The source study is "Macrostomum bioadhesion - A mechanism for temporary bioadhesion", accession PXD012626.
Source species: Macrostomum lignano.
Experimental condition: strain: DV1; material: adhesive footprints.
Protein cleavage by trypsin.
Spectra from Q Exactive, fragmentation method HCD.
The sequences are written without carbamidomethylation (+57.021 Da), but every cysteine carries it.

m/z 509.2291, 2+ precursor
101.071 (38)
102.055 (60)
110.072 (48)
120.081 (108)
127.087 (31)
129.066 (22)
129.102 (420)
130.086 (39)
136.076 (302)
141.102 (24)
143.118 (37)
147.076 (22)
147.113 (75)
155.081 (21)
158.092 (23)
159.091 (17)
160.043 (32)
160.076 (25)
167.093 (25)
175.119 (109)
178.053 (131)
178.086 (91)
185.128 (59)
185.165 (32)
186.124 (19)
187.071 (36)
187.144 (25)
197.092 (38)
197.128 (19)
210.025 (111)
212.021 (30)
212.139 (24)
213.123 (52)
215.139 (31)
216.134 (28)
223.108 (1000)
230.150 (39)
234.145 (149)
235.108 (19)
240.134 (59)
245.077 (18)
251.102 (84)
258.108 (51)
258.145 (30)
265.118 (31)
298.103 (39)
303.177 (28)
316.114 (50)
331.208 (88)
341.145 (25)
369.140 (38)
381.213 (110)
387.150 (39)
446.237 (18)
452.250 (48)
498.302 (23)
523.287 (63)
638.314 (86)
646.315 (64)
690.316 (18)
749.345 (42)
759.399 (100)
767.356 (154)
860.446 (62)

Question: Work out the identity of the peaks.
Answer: {"147.113": "y1", "234.145": "y2", "381.213": "y3", "452.250": "y4", "523.287": "y5", "638.314": "y6", "767.356": "y7", "251.102": "b2", "129.102": "y1-H2O", "130.086": "y1-NH3", "216.134": "y2-H2O", "749.345": "y7-H2O", "223.108": "a2", "187.071": "int DA", "235.108": "int FS", "245.077": "int ED", "258.108": "int DAA", "298.103": "int EDA-H2O", "316.114": "int EDA", "387.150": "int EDAA", "102.055": "imm E", "120.081": "imm F", "136.076": "imm Y"}

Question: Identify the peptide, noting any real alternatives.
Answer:
1. SYEDAAFSK 99%

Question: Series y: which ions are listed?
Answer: y1, y2, y3, y4, y5, y6 and y7.

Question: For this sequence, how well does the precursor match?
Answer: We calculate m/z 509.2298, so the error is -1.4 ppm.

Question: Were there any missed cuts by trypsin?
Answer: Zero.